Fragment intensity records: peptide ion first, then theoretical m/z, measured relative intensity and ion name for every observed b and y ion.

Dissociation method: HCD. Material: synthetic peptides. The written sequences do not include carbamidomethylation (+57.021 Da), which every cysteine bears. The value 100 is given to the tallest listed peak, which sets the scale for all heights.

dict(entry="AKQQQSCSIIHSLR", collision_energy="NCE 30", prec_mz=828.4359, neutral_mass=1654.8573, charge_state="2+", Mz=[175.119, 200.139, 288.203, 328.198, 375.235, 456.257, 512.294, 584.315, 625.378, 641.322, 664.841, 671.347, 728.870, 738.462, 792.917, 825.494, 831.378, 918.410, 985.525, 1031.494, 1072.557, 1144.578, 1200.615, 1281.637, 1328.674, 1456.733, 1481.753], ab=[29, 35, 12, 40, 62, 14, 95, 9, 51, 3, 12, 5, 53, 11, 35, 32, 4, 5, 40, 11, 100, 15, 83, 25, 76, 21, 9], ion=["y1+", "b2+", "y2+", "b3+", "y3+", "b4+", "y4+", "b5+", "y5+", "b11++", "y11++", "b6+", "y12++", "y6+", "y13++", "y7+", "b7+", "b8+", "y8+", "b9+", "y9+", "b10+", "y10+", "b11+", "y11+", "y12+", "b13+"])

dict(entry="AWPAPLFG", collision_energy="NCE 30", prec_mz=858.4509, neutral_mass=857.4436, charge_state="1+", Mz=[223.108, 258.124, 336.192, 355.176, 426.214, 433.245, 504.282, 601.334, 636.350, 787.414], ab=[17, 41, 4, 22, 6, 100, 6, 40, 2, 3], ion=["y2+", "b2+", "y3+", "b3+", "b4+", "y4+", "y5+", "y6+", "b6+", "y7+"])

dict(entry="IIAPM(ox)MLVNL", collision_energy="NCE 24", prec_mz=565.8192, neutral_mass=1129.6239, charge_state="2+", Mz=[132.102, 227.175, 246.145, 298.213, 345.213, 542.301, 673.341, 786.425, 833.426, 885.494, 904.463, 999.537], ab=[100, 31, 95, 15, 12, 8, 42, 53, 13, 75, 15, 31], ion=["y1+", "b2+", "y2+", "b3+", "y3+", "b5+", "b6+", "b7+", "y7+", "b8+", "y8+", "b9+"])

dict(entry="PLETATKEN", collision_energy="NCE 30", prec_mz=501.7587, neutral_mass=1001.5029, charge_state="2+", Mz=[133.061, 211.144, 262.103, 340.187, 371.211, 390.198, 435.732, 441.234, 491.246, 512.271, 562.283, 613.319, 663.331, 741.414, 792.373, 870.457, 905.457], ab=[29, 82, 6, 44, 4, 25, 15, 9, 25, 8, 22, 6, 53, 6, 100, 7, 49], ion=["y1+", "b2+", "y2+", "b3+", "b7++", "y3+", "b8++", "b4+", "y4+", "b5+", "y5+", "b6+", "y6+", "b7+", "y7+", "b8+", "y8+"])

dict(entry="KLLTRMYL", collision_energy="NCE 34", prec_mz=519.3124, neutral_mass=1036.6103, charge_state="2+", Mz=[132.102, 242.186, 295.165, 306.713, 355.270, 372.233, 453.765, 582.307, 612.419, 683.354, 743.460, 796.439, 906.523, 909.523], ab=[9, 11, 8, 1, 4, 3, 5, 4, 1, 29, 1, 100, 1, 67], ion=["y1+", "b2+", "y2+", "b5++", "b3+", "b6++", "b7++", "y4+", "b5+", "y5+", "b6+", "y6+", "b7+", "y7+"])

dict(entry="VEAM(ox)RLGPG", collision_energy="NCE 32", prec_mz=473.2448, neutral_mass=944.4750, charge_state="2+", Mz=[173.092, 229.118, 230.114, 300.155, 343.198, 359.189, 499.299, 603.292, 646.334, 716.376, 717.371, 773.397, 846.414], ab=[35, 41, 15, 5, 2, 5, 14, 7, 15, 4, 100, 12, 45], ion=["y2+", "b2+", "y3+", "b3+", "y4+", "y7++", "y5+", "b5+", "y6+", "b6+", "y7+", "b7+", "y8+"])